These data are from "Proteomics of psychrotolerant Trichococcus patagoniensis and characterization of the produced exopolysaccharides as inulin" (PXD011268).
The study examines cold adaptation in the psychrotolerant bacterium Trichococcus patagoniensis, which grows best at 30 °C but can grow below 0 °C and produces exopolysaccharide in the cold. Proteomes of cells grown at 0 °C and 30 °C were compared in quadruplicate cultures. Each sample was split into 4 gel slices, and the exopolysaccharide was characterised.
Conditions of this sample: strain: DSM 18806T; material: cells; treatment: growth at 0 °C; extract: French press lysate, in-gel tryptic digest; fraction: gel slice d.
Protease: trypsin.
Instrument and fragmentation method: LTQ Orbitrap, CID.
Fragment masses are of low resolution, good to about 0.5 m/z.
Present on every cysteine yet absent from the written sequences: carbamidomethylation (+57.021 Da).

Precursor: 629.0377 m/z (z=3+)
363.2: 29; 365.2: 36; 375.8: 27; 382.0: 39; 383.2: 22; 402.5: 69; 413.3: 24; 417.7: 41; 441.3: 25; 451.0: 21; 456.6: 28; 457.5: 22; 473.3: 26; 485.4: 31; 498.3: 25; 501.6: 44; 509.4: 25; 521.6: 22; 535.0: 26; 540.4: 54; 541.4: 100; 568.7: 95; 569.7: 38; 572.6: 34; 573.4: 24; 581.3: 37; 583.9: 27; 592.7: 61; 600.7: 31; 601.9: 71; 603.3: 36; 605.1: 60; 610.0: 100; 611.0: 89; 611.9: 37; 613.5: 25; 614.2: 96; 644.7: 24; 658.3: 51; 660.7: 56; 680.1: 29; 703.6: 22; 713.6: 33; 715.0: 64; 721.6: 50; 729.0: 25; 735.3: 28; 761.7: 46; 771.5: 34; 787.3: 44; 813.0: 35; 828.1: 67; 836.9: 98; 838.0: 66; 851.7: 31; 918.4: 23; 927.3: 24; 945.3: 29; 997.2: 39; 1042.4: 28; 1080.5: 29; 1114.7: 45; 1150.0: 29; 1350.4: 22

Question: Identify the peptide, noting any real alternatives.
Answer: IVVQSALQKLFSDIAPR [0.99]

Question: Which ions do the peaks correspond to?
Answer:
- 509.4: b(5)-H2O
- 614.2: b(11) 2+
- 644.7: y(11) 2+
- 658.3: y(6)
- 680.1: y(12) 2+
- 787.3: y(14) 2+
- 836.9: y(15) 2+
- 918.4: y(8)
- 1080.5: b(10)

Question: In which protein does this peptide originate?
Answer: Large ribosomal subunit protein bL17 (rplQ, A0A2T5IP66), residues 80 to 96.

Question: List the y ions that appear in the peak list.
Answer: y6, y8, y11, y12, y14 and y15.

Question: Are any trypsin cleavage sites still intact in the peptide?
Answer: The sequence shows 1: after K9.

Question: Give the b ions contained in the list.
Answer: b10 and b11.